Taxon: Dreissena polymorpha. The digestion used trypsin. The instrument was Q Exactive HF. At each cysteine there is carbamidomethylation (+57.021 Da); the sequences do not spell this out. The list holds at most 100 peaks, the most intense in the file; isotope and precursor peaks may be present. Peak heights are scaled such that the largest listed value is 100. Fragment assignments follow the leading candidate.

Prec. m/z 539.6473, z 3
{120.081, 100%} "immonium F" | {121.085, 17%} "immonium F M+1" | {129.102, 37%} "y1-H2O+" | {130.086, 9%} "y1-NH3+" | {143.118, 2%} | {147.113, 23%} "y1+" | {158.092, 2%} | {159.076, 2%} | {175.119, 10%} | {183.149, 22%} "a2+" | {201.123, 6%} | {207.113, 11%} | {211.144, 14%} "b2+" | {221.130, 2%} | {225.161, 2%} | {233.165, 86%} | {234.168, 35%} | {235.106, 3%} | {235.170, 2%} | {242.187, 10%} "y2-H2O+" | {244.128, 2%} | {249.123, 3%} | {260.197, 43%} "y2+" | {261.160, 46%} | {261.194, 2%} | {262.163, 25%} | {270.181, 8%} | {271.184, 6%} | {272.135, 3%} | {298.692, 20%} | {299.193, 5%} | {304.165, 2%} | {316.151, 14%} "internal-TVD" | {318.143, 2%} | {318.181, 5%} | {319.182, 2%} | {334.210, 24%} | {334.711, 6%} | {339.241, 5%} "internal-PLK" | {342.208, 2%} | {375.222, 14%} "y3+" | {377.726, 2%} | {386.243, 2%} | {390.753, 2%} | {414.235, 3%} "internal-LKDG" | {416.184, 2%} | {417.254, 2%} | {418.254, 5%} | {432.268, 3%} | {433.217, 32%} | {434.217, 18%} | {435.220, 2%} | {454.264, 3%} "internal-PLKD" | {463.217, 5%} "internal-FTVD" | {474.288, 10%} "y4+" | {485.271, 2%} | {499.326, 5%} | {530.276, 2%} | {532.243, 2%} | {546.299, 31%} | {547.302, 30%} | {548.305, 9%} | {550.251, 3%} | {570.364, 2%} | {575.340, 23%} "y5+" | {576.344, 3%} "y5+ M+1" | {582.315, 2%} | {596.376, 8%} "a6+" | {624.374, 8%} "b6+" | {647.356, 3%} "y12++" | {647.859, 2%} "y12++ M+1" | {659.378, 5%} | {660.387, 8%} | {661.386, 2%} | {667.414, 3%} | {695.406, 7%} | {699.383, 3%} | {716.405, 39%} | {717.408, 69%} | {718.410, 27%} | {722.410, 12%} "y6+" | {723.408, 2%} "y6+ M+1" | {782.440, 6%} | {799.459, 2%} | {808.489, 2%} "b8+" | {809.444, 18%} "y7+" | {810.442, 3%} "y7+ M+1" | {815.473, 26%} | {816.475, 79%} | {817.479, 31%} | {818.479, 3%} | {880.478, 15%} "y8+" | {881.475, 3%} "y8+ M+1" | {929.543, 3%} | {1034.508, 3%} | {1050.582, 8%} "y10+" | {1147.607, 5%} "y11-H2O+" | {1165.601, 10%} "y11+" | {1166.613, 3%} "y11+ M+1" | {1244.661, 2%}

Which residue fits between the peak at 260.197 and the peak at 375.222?
They sit 115.025 apart, and that matches aspartate (D) (residue mass 115.027).

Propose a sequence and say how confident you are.
IPLKDGIASFTVDIK
Posterior probability: 99%
Probably mixed in: FLVGILGSNR/2 at m/z 538.32, with y1+ = 175.119; b2+ = 261.160; y4+ = 433.217; y5+ = 546.299; y7+ = 716.405; y8+ = 815.473